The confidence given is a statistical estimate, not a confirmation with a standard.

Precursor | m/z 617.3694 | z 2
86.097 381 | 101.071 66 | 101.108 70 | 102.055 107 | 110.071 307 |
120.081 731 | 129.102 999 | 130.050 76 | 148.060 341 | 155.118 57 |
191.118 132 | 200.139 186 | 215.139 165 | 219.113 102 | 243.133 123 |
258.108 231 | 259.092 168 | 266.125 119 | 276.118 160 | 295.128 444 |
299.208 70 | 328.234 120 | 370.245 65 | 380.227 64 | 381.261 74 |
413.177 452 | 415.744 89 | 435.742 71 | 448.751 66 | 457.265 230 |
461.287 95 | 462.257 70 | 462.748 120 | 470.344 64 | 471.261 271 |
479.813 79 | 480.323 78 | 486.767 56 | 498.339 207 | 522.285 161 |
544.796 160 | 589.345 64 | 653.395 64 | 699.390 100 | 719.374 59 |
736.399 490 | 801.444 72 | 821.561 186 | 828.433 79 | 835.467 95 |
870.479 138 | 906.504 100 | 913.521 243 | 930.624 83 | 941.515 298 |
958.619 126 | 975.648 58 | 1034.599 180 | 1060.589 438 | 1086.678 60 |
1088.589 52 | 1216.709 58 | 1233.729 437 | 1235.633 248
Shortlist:
  KAKAVPLIHQE (almost certain, 99%)
Mods: none
Calculated monoisotopic mass: 1232.7241 Da
Intensity explained: 46%
Bond coverage: 7 of 10
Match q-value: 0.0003
Neutral mass: 1232.724 Da
Order not shown by the fragments: K1-A2, P6-I8
Assigned peaks: 148.060 y(1); 276.118 y(2); 413.177 y(3); 736.399 y(6); 835.467 y(7); 906.504 y(8); 1034.599 y(9); 200.139 b(2); 328.234 b(3); 498.339 b(5); 821.561 b(8); 958.619 b(9); 479.813 b(9)^2; 1086.678 b(10); 130.050 y(1)-H2O; 258.108 y(2)-H2O; 259.092 y(2)-NH3; 719.374 y(6)-NH3; 381.261 b(4)-H2O; 101.108 a(1); 470.344 a(5); 930.624 a(9); 1233.729 prec; 299.208 int. KAV; 370.245 int. AKAV; 461.287 int. PLIH; 589.345 int. PLIHQ; 86.097 imm L/I; 101.071 imm Q; 102.055 imm E; 110.071 imm H

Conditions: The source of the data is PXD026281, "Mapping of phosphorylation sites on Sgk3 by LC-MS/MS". The sample analysed here came from Homo sapiens. Sample details: strain: HEK 293T cells (expression host); material: purified recombinant Sgk3 protein; extract: GluC digest. Enzyme used for proteolysis: Glu-C. The measurements were made on Q Exactive. Where isotope peaks gave a fragment's charge, it was converted to its singly charged m/z.